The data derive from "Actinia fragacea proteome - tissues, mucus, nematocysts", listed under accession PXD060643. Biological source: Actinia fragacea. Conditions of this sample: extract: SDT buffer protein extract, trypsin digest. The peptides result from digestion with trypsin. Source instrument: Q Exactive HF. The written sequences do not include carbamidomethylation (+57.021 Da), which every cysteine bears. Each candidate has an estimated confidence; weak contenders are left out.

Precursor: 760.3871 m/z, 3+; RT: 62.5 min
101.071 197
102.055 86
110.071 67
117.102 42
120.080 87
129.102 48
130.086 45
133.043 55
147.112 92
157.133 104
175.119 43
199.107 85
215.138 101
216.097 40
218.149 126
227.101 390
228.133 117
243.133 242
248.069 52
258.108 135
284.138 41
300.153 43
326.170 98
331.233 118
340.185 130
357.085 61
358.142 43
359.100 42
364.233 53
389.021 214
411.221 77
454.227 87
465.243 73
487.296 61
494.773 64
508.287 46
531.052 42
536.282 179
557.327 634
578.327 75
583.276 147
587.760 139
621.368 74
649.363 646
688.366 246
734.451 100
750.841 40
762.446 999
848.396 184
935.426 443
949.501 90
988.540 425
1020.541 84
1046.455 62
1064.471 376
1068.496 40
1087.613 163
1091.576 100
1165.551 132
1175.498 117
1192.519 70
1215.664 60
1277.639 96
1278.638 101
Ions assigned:
147.112,y(1)
218.149,y(2)
331.233,y(3)
557.327,y(5)
688.366,y(6)
848.396,y(7)
935.426,y(8)
1064.471,y(9)
1192.519,y(10)
300.153,b(3)
536.282,b(5)
649.363,b(6)
762.446,b(7)
988.540,b(9)
494.773,b(9)++
1087.613,b(10)
1215.664,b(11)
129.102,y(1)-H2O
130.086,y(1)-NH3
1046.455,y(9)-H2O
1175.498,y(10)-NH3
587.760,y(10)-H2O++
750.841,y(13)-NH3++
157.133,a(2)
508.287,a(5)
621.368,a(6)
734.451,a(7)
199.107,int. PE-CO
215.138,int. EL-CO
227.101,int. PE
228.133,int. VQ
243.133,int. EL
248.069,int. SC
258.108,int. QE
326.170,int. PEV
340.185,int. IPE
358.142,int. MPE
364.233,int. HLI
411.221,int. PELA
454.227,int. PEVQ
465.243,int. LDVH
101.071,immonium Q
102.055,immonium E
110.071,immonium H
133.043,immonium C(cam)
First choice: ALDVHLIPEVQESCMPELAK (firm)
Modifications: only the fixed ones | Elemental formula: C99H163N25O32S2 | Precursor error: +2.5 ppm | Intensity explained: 83% | Source protein: Golgi apparatus protein 1-like isoform X1 (LOC116292546, A0A6P8HIS0) | Protein positions: 602-621 | Measured neutral mass: 2278.139 Da | Order taken from the database: A1-D3, V4-H5, P8-E9, P16-E17